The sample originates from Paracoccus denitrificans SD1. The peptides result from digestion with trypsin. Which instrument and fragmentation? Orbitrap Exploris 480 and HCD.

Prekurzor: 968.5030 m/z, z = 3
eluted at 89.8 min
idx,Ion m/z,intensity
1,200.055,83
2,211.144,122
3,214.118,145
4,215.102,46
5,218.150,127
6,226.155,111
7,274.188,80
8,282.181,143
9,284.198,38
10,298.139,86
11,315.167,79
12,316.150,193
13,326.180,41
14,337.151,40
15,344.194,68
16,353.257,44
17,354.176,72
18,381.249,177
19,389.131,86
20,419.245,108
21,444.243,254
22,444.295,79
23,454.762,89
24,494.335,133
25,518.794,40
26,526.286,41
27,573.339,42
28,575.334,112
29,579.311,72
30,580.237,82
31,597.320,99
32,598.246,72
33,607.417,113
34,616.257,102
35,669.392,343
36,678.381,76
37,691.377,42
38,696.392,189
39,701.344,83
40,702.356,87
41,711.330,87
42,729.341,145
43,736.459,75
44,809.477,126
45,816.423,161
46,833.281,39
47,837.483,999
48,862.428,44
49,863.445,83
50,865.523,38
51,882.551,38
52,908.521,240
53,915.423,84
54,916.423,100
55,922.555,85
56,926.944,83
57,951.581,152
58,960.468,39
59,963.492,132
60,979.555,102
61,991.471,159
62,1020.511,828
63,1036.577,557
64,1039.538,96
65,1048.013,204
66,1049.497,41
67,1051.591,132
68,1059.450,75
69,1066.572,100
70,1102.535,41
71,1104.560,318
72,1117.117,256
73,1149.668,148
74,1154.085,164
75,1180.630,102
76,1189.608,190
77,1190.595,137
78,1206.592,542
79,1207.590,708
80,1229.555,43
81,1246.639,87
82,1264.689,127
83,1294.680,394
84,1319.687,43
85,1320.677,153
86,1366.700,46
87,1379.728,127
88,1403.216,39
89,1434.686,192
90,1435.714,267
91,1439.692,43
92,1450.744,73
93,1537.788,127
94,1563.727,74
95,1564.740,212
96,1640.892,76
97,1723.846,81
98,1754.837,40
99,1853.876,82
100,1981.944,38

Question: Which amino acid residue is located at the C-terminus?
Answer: K = lysine.

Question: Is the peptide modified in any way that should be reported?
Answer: Yes, this peptide carries deamidation on N2.

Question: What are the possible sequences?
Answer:
- VN[Deamidated]TPIAVLLEEGESADDIGAAPAPKPEAK [95%]

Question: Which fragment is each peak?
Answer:
int PI 211.144
b2 215.102
y2 218.150
int PK 226.155
int PIA 282.181
int IAV 284.198
b3-H2O 298.139
b3 316.150
int PIAV 381.249
int SADD 389.131
y8²⁺ 419.245
y4 444.243
y9²⁺ 454.762
int PIAVL 494.335
y11²⁺ 518.794
b5 526.286
y12²⁺ 575.334
b6-H2O 579.311
b6 597.320
int PIAVLL 607.417
y6 669.392
b7-H2O 678.381
b7 696.392
b8 809.477
y8 837.483
y18²⁺ 862.428
y9 908.521
b9 922.555
y19²⁺ 926.944
y10 979.555
y20²⁺ 991.471
y11 1036.577
y21²⁺ 1048.013
b10 1051.591
y22²⁺ 1104.560
y12 1149.668
y23²⁺ 1154.085
b11 1180.630
y24²⁺ 1189.608
y13 1264.689
y26²⁺ 1294.680
b13 1366.700
y14 1379.728
b14-H2O 1435.714
y15 1450.744
y16 1537.788
y18 1723.846
b17 1754.837
y20 1981.944

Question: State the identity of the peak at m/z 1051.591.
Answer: The ion at m/z 1051.591 is b10, corresponding to the first 10 residues (VNTPIAVLLE), charge 1+.

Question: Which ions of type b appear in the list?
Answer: b2, b3, b5, b6, b7, b8, b9, b10, b11, b13 and b17.

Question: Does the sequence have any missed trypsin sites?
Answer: None present.